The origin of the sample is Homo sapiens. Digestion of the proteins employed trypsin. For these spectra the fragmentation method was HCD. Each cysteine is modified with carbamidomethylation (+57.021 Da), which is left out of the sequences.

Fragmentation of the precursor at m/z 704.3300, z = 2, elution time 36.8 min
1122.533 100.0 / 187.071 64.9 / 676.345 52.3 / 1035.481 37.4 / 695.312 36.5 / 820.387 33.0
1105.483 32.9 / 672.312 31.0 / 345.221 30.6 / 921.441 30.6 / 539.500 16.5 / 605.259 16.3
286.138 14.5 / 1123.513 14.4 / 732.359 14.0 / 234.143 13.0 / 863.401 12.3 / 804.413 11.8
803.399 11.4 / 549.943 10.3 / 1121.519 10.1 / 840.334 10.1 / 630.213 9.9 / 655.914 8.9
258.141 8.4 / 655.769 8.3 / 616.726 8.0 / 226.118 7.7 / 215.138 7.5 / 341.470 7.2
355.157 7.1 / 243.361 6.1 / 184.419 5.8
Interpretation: DAVSNTTN(deam)QLESK (55%) or DAVSNTTNQ(deam)LESK (35%)
Protein match: Kinectin (KTN1, Q86UP2)
Position in protein: 431-443
Peak identities (first sequence): 234.143 [y2], 820.387 [y7], 921.441 [y8], 1035.481 [y9], 1122.533 [y10], 187.071 [b2], 286.138 [b3], 1105.483 [y10-NH3], 355.157 [b4-H2O], 258.141 [a3], 695.312 [parent-H2O^2+]